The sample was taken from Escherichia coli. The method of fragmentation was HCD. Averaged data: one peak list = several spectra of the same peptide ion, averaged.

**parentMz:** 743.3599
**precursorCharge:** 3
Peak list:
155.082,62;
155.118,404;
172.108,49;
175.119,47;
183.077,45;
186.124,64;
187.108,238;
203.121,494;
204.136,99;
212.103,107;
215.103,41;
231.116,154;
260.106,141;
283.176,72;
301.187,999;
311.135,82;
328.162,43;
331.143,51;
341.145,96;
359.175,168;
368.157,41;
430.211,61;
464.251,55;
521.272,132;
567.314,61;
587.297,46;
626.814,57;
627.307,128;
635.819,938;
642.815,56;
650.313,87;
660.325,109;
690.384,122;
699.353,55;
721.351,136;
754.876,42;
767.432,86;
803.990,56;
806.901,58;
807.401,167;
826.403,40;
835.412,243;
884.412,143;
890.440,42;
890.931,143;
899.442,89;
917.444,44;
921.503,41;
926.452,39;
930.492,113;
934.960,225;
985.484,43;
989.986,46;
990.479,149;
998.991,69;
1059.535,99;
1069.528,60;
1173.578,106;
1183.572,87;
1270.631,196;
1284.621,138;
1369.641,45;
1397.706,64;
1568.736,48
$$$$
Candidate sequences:
#1 VMQAQGSQLTNK(cm)YAEGYPGK	0.99
PTMs: carboxymethylation on K12; Theoretical neutral mass: 2227.0579 Da; Bonds covered: 11 of 19; Taxon: Escherichia coli; Residues whose order the peaks leave open: V1-M2, Q5-G6, S7-K12, G19-K20
Fragment assignments: 155.082: int(PG), 186.124: y2-H2O+, 187.108: y2-NH3+, 203.121: a2+, 204.136: y2+, 231.116: b2+, 260.106: int(MQ), 283.176: y3-H2O+, 301.187: y3+, 328.162: int(QAQ), 331.143: int(MQA), 359.175: b3+, 430.211: b4+, 464.251: y4+, 521.272: y5+, 650.313: y6+, 721.351: y7+, 754.876: y13-H2O++, 807.401: y14++, 884.412: y8+, 890.931: y16-H2O++, 990.479: y18-H2O++